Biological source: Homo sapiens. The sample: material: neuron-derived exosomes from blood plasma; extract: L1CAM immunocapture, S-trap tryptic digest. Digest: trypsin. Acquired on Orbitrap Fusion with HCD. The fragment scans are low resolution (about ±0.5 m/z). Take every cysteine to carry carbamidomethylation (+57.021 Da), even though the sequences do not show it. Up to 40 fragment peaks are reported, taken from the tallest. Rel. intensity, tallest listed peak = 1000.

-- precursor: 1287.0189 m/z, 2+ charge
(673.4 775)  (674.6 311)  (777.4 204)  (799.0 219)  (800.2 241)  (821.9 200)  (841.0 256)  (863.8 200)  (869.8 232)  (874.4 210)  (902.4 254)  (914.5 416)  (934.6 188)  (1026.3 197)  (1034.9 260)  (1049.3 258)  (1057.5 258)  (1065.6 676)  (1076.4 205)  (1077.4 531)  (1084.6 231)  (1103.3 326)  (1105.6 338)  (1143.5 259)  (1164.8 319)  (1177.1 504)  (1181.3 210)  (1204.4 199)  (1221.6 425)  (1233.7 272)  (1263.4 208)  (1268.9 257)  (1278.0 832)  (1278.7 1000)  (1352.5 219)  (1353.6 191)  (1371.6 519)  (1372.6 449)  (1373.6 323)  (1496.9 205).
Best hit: YGSGGGSYGSGGGGGGHGSYGSGSSSGGYR, 90%
Elemental formula: C104H145N35O43; Precursor error: -0.1 ppm; Matched intensity: 32%; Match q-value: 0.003; Taxon: Homo sapiens; Precursor neutral mass: 2572.023 Da; Specificity: one end was not made by the enzyme; Order not shown by the fragments: Y1-G2, S3-G5, G6-H17, G21-R30
Marked peaks:
ion	m/z
a11 or b22(2+)	902.4
y10	914.5
b13-18	1026.3
y25(2+)	1076.4
y11	1077.4
y12	1164.8
y28(2+)	1177.1
y13	1221.6
precursor-18(2+)	1278.0
b17	1352.5
b17 iso1	1353.6
b19	1496.9